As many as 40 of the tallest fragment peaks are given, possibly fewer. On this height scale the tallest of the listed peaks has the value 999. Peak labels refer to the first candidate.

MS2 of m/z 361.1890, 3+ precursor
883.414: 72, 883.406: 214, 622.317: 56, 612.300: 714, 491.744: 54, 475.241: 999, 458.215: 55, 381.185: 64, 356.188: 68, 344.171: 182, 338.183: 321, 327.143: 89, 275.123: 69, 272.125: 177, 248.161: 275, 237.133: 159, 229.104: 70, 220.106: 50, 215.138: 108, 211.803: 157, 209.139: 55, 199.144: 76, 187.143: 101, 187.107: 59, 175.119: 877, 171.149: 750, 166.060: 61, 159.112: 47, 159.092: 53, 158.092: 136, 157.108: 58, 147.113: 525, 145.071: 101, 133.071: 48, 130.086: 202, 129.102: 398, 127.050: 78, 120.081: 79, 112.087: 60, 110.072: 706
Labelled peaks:
475.241	y3
175.119	y1
171.149	a2
612.300	y4
110.072	immonium H
338.183	y2
272.125	internal VGD
237.133	internal VH
158.092	y1-NH3
199.144	b2
883.414	y7
275.123	internal HH
356.188	y5++
112.087	immonium R-NH3
157.108	y1-H2O
209.139	internal VH-CO
458.215	y3-NH3
491.744	y8++
Proposed sequence: VVGDVHHYR, 99%
PTMs: none
Theoretical neutral mass: 1080.5465 Da
Precursor error: -1.2 ppm
Matched intensity: 64%
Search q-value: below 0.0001
From protein: 3'-5' exoribonuclease YhaM (yhaM, O07521)
Protein positions: 69-77
Measured neutral mass: 1080.545 Da
Order not shown by the fragments: G3-D4

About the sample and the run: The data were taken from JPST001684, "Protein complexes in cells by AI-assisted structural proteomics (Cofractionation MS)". The sample was prepared from Bacillus subtilis subsp. subtilis str. 168. Recorded for this sample: strain: 168. Digestion of the proteins employed trypsin. Source instrument: Q Exactive.